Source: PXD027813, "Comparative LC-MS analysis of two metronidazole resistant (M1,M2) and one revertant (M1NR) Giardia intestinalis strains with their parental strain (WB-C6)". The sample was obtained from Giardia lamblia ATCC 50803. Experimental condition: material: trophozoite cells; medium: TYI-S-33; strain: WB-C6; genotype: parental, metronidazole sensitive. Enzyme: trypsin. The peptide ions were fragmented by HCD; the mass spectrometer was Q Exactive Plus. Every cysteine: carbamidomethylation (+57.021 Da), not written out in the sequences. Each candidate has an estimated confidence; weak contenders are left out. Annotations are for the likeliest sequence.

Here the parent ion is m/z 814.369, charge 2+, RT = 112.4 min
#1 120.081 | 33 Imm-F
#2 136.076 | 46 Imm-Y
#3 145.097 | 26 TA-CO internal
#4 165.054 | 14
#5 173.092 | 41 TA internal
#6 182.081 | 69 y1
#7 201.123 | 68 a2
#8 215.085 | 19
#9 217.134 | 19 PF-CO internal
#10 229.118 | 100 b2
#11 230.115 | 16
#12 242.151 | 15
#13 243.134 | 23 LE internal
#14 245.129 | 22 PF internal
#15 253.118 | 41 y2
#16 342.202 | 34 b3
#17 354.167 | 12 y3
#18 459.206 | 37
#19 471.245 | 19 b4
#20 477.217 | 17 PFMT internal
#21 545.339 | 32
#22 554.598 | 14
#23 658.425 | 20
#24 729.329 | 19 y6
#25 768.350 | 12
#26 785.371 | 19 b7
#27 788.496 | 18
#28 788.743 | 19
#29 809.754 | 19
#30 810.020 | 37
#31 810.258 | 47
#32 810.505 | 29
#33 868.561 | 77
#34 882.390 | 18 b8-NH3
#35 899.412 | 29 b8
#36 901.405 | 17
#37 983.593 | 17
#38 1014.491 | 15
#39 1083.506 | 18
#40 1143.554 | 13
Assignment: DLLEENANPFMTAY
Assignment confidence: 99%
Modified residues: none | Calculated mass: 1626.7236 Da | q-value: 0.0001 | Protein match: Uncharacterized protein (GL50803_008560, A8B9L4) | Residues: 138-151 | Organism: Giardia intestinalis | Residues whose order the peaks leave open: D1-L2, E5-A7, P9-M11